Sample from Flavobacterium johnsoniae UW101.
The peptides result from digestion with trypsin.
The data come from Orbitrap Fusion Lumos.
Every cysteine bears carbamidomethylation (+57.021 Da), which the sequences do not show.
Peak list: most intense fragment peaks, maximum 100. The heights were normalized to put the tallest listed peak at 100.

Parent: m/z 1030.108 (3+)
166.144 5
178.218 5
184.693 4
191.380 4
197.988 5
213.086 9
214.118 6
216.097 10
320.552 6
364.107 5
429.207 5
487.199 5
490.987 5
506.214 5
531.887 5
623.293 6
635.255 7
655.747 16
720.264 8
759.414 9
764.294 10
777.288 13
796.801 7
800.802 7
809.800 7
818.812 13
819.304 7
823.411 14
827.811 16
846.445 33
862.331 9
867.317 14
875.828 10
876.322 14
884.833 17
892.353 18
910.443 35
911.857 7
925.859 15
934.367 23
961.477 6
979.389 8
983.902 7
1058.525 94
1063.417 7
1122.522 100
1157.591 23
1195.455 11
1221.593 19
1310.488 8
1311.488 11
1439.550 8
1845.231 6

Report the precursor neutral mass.
3087.302 Da = 3 × (m/z − 1.00728).

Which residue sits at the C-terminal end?
R = arginine.

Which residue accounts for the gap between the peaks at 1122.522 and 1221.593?
For a gap of 99.071, the match is valine (V), with residue mass 99.068.

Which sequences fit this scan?
GSHSHEEQSTDDENTNVVPDSPLYM[+15.9949]QR
ID confidence: 99%

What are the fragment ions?
213.086 (int PD), 214.118 (int NV), 216.097 (int QS), 429.207 (int NTNV), 506.214 (b5+), 635.255 (b6+), 655.747 (b12++), 720.264 (b13++), 759.414 (y6-CH4SO+), 764.294 (b7+), 777.288 (b14++), 818.812 (b15-H2O++), 819.304 (b15-NH3++), 823.411 (y6+), 827.811 (b15++), 846.445 (y7-CH4SO+), 875.828 (b16-H2O++), 876.322 (b16-NH3++), 884.833 (b16++), 892.353 (b8+), 910.443 (y7+), 925.859 (b17-NH3++), 934.367 (b17++), 961.477 (y8-CH4SO+), 979.389 (b9+), 983.902 (b18++), 1058.525 (y9-CH4SO+), 1122.522 (y9+), 1157.591 (y10-CH4SO+), 1195.455 (b11+), 1221.593 (y10+), 1310.488 (b12+), 1311.488 (b12+ 13C)

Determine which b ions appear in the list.
b5, b6, b7, b8, b9, b11, b12, b13, b14, b15, b16, b17 and b18.

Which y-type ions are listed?
y6, y7, y9 and y10.